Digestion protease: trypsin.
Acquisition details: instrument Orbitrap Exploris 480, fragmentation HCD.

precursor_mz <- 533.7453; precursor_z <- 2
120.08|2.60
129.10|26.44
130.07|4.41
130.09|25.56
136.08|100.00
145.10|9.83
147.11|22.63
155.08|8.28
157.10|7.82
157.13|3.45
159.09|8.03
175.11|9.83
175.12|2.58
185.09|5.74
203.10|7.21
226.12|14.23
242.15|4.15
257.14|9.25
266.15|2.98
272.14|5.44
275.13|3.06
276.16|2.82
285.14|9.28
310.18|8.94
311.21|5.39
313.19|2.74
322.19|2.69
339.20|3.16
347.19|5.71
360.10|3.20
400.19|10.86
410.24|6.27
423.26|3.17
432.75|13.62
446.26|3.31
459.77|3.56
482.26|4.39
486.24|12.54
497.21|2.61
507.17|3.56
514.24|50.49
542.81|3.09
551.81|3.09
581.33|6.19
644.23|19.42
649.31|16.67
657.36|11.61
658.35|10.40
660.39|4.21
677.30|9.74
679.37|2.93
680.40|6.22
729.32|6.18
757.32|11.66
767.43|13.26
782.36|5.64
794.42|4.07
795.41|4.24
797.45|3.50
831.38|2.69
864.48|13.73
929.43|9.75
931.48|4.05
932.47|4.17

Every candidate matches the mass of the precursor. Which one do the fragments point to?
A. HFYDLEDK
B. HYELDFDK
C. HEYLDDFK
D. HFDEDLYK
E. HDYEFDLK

(D)
Ion matches (b and y): 4 for A, 3 for B, 3 for C, 8 for D and 2 for E.

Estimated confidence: confident
Peak labels: y1 (147.11), y2 (310.18), y3 (423.26), y6 (782.36), y7 (929.43), b2 (285.14), b5 (644.23), b6 (757.32), y1-H2O (129.10), y1-NH3 (130.09), a2 (257.14), a6 (729.32), internal DED (360.10), internal FDED (507.17), imm. F (120.08), imm. Y (136.08)